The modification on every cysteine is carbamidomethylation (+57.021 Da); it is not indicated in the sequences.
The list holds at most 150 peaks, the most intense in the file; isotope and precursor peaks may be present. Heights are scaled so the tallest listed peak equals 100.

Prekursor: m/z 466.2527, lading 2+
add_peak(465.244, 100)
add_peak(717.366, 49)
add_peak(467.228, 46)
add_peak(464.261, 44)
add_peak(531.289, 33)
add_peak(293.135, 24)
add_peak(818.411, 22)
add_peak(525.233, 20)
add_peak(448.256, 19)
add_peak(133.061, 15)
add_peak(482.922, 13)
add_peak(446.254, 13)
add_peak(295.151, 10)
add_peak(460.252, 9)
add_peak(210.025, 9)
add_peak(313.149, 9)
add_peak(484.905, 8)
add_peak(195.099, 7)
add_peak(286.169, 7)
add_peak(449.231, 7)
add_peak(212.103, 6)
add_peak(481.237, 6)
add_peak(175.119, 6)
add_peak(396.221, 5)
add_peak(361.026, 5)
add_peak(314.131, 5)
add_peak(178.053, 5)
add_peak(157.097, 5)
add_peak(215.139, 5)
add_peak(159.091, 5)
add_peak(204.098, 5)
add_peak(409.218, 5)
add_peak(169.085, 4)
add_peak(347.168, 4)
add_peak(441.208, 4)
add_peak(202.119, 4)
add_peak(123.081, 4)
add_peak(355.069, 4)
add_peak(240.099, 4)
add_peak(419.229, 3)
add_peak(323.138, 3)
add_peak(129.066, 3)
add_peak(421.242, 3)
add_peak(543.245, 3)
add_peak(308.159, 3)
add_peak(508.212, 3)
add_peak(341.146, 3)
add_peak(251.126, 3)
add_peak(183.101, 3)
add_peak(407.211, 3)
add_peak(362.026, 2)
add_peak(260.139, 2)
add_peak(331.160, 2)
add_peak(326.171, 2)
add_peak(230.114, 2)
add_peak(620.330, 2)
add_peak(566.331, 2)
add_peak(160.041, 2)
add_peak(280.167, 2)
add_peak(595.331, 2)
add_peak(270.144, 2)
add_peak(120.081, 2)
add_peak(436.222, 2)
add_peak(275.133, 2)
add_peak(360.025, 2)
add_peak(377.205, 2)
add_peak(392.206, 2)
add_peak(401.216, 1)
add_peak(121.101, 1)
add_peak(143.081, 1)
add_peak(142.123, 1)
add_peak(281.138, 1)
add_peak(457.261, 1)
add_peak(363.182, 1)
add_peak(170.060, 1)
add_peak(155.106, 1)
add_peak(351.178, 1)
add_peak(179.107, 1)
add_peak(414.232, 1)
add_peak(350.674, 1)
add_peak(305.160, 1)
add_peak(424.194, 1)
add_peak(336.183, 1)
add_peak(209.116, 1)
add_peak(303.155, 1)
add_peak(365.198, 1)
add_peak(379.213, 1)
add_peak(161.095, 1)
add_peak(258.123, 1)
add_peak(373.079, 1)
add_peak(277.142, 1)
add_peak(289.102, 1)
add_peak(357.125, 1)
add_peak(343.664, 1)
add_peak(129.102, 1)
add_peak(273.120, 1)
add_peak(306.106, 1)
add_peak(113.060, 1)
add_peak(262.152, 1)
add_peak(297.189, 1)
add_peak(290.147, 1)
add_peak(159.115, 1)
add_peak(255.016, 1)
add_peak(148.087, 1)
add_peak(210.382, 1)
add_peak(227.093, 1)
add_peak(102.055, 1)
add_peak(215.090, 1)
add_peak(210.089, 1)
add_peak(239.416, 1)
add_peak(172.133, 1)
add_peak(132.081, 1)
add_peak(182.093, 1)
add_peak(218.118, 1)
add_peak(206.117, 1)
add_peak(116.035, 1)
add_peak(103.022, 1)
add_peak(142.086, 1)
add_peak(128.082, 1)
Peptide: ITWAIGDR
Confidence: 99%
Elemental formula: C42H66N12O12
Calculated monoisotopic mass: 930.4923 Da
Error: -1.6 ppm
Intensity explained: 21%
Bond coverage: 7 of 7
From protein: NADH-ubiquinone oxidoreductase chain 5 (ND5, P08739)
Position in protein: 529-536
Ion assignments: 159.091 = immonium W; 175.119 = y1; 215.139 = b2; 273.120 = y2-17; 290.147 = y2; 347.168 = y3; 350.674 = y6-17(2+); 401.216 = b3; 460.252 = y4; 531.289 = y5; 717.366 = y6; 818.411 = y7

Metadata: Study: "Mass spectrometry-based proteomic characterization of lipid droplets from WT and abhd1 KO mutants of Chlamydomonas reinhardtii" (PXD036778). The biological source of the sample is Chlamydomonas reinhardtii. Sample details: material: isolated lipid droplets; treatment: nitrogen starvation; genotype: wild type. Enzyme used for proteolysis: trypsin. Instrument | Q Exactive HF.